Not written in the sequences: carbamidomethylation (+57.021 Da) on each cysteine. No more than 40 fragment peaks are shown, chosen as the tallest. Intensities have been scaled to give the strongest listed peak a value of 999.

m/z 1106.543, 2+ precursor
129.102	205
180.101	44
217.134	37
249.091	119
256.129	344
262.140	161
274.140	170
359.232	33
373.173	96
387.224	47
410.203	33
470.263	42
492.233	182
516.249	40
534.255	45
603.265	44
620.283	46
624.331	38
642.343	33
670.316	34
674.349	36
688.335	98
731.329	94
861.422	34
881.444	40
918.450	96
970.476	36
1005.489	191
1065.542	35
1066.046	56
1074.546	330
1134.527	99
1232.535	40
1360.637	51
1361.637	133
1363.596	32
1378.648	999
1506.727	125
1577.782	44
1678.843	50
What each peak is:
129.102  y1-H2O
249.091  internal M(+15.99)T
256.129  b3-H2O
262.140  y2
274.140  b3
359.232  a4
373.173  y3-H2O
387.224  b4
470.263  b5-CH4SO
492.233  y4
516.249  b5-H2O
534.255  b5
603.265  y5-NH3
620.283  y5
642.343  b7-CH4SO
688.335  b7-H2O
731.329  y6-NH3
861.422  y7
918.450  y8
1005.489  y9
1074.546  parent-CH4SO++
1134.527  y10
1360.637  y12-H2O
1361.637  y12-NH3
1378.648  y12
1506.727  y13
1577.782  y14
1678.843  y15
Sequence: SSVIM(+15.99)TAKPFESGLQQTEDK (0.99)
Calculated monoisotopic mass: 2211.0729 Da | Matched intensity: 90% | Bonds covered: 13 of 19 | Protein's organism: Homo sapiens | Residues whose order the peaks leave open: S1-V3, P9-F10, L14-Q15, T17-E18, D19-K20

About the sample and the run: Biological source: Homo sapiens. The peptides result from digestion with trypsin. Ions fragmented via HCD.